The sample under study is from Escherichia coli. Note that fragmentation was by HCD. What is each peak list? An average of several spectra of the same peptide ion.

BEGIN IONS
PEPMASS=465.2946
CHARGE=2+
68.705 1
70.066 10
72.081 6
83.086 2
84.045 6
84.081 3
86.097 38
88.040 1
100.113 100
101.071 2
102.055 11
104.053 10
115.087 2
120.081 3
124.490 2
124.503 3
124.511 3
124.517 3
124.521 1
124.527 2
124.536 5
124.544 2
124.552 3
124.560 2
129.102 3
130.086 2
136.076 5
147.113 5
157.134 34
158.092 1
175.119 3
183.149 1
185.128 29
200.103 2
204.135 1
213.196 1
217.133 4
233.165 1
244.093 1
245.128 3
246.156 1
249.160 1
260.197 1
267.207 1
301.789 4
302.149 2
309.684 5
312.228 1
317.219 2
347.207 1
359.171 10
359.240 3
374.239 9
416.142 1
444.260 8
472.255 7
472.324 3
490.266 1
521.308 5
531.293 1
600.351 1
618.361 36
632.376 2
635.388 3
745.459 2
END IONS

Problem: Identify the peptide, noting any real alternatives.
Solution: ALI(me)PFGGIK - 0.99

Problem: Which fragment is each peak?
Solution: y1 at 147.11 | y2 at 260.20 | y3 at 317.22 | y4 at 374.24 | y5 at 521.31 | y6 at 618.36 | y6++ at 309.68 | y7 at 745.46 | b2 at 185.13 | b3 at 312.23 | y1-H2O at 129.10 | y1-NH3 at 130.09 | a2 at 157.13 | internal-PF-CO at 217.13 | internal-PF at 245.13 | internal-PFG at 302.15 | internal-PFGG at 359.17 | internal-PFGGI at 472.26 | immonium P at 70.07 | immonium K-NH3 at 84.08 | immonium L/I at 86.10 | immonium F at 120.08

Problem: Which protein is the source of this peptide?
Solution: Formate acetyltransferase 1 (pflB, P09373), residues 109 to 117.

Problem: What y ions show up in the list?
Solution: y1, y2, y3, y4, y5, y6 and y7.

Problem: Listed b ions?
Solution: b2 and b3.